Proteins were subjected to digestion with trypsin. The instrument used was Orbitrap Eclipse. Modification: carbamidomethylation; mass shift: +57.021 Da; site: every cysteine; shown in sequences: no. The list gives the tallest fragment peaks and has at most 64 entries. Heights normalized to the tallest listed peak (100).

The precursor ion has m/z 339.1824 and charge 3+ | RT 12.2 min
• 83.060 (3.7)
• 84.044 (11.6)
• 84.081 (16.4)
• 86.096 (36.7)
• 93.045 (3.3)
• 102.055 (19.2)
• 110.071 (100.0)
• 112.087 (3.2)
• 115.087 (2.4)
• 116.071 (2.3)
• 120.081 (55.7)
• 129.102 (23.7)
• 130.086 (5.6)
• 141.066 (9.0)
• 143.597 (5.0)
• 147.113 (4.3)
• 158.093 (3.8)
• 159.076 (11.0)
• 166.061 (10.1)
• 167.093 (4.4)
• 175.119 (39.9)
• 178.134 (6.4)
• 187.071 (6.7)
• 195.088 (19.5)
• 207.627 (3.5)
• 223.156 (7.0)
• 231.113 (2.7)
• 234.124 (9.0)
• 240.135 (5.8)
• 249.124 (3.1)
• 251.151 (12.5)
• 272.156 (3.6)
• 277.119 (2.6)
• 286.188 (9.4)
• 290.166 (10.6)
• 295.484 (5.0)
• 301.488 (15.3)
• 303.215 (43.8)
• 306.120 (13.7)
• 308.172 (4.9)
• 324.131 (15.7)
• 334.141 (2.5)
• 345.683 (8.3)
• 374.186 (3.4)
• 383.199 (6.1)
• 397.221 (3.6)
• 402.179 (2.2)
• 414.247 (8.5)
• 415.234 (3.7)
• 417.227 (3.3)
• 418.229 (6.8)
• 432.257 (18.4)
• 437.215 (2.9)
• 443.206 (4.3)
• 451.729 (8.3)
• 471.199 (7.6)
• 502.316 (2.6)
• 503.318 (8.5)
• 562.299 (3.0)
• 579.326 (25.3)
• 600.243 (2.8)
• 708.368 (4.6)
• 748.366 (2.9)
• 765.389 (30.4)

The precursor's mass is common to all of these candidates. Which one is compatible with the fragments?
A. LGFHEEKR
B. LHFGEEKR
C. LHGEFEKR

Answer: C

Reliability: 99%
Ion assignments: 110.07 = Imm-H | 120.08 = Imm-F | 303.22 = y(2) | 175.12 = y(1) | 86.10 = Imm-L/I | 765.39 = y(6) | 579.33 = y(4) | 195.09 = int. HG | 102.06 = Imm-E | 432.26 = y(3) | 84.08 = Imm-K-17 | 324.13 = int. HGE | 301.49 = y(7)^3+ | 306.12 = int. HGE-18 | 251.15 = b(2) | 84.04 = Imm-E-18 | 159.08 = int. GE-28 | 290.17 = y(4)^2+ | 286.19 = y(2)-17 | 414.25 = y(3)-18 | 451.73 = y(7)^2+ | 345.68 = y(5)-18^2+ | 471.20 = int. HGEF | 223.16 = a(2) | 187.07 = int. GE | 383.20 = y(6)^2+ | 143.60 = y(2)-17^2+ | 308.17 = b(3) | 708.37 = y(5) | 167.09 = int. HG-28 | 158.09 = y(1)-17 | 415.23 = y(3)-17 | 207.63 = y(3)-18^2+ | 112.09 = Imm-R-17 | 249.12 = int. EF-28 | 562.30 = y(4)-17 | 437.22 = b(4) | 748.37 = y(6)-17 | 277.12 = int. EF | 334.14 = int. GEF